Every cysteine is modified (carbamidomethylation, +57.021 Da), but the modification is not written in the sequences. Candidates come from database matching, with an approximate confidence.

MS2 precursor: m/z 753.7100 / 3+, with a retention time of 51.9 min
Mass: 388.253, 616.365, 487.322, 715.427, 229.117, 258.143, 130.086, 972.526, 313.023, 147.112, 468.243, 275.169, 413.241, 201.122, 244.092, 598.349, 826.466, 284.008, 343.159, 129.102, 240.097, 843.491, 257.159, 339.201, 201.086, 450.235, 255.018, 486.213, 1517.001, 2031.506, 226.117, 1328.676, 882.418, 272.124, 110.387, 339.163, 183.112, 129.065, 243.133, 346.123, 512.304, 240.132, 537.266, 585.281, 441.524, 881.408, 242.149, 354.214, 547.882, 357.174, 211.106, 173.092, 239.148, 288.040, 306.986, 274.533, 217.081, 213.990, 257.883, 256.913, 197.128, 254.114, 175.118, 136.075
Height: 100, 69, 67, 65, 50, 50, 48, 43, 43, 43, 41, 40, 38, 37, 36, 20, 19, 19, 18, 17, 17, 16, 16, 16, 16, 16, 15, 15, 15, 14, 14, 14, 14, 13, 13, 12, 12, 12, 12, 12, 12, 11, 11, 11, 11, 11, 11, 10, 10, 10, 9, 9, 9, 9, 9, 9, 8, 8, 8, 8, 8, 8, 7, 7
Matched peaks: 129.07 = internal GA; 129.10 = y1-H2O; 130.09 = y1-NH3; 147.11 = y1; 173.09 = a2; 201.09 = b2; 201.12 = internal EV-CO; 211.11 = internal EV-H2O; 217.08 = internal SE; 229.12 = internal EV; 242.15 = internal LQ; 243.13 = internal LE; 244.09 = internal GAD; 254.11 = b3-H2O; 257.16 = y2-H2O; 258.14 = y2-NH3; 272.12 = b3; 275.17 = y2; 339.16 = internal EQV-H2O; 343.16 = internal VGAD; 346.12 = internal SEE; 357.17 = internal EQV; 388.25 = y3; 413.24 = y7-H2O++; 468.24 = b5-H2O; 487.32 = y4; 598.35 = y5-H2O; 616.37 = y5; 715.43 = y6; 826.47 = y7-NH3; 843.49 = y7; 972.53 = y8
Putative peptide: EAALTSEEVGADLEQVEVLQK as its M+1 isotope (high, 90%)
Modified residues: none
Chemical formula: C96H160N24O38
Explained intensity: 70%
Cleavages seen: 10 of 20
Species: Homo sapiens
Order taken from the database: E1-A2, L4-L13

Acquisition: This sample is of Homo sapiens origin. The sample was digested using trypsin. MS2 fragmentation method: HCD.